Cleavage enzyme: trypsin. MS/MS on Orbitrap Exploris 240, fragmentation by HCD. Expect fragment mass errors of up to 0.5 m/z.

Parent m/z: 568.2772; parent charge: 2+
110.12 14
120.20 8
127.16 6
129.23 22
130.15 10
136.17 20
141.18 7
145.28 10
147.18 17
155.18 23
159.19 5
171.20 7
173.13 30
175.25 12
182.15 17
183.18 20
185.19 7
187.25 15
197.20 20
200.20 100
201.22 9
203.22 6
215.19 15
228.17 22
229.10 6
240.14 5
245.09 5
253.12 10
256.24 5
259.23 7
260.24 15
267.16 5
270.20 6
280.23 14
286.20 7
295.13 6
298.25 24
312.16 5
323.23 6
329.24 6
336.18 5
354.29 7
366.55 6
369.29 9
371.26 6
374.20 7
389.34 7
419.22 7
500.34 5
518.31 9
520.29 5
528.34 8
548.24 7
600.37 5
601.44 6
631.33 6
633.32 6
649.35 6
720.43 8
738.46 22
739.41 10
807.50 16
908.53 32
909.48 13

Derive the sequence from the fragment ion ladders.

In neutral form, the 2+ precursor at m/z 568.2772 has a mass of 1134.540 Da.

The y ladder begins at 19.018 (water plus a proton) and is read from the C-terminus:
y1 147.18: +128.16 = K/Q
y2 260.24: +113.06 = L/I
y3 389.34: +129.10 = E
y4 518.31: +128.97 = E
y5 633.32: +115.01 = D
y6 720.43: +87.11 = S
y7 807.50: +87.07 = S
y8 908.53: +101.03 = T
From the last y ion to the whole peptide (MH+): 227.02 = a gap (could be A + R, or K/Q + V, or L/I + N, in either order)

b series, N-terminal end first, starting from the mass of a proton (1.007):
b2 228.17: +227.16 = a gap (could be A + R, or K/Q + V, or L/I + N, in either order)
b3 329.24: +101.07 = T

What the steps support is {227.16}TSSDEEL(K/Q); they leave the rest open. Mass does not tell L from I, so L stands for either.

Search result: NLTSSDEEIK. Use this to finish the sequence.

Gap 227.16 -> NL (227.127)
The peptide's calculated mass is 1134.540 Da.

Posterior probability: 0.99
Peak annotations:
200.20  a2
908.53  y8
129.23  y1-H2O
228.17  b2
147.18  y1
807.50  y7
260.24  y2
909.48  y8 isotope
518.31  y4
720.43  y6
389.34  y3
371.26  y3-H2O
633.32  y5
329.24  b3
312.16  b3-NH3
600.37  b6-H2O
500.34  y4-H2O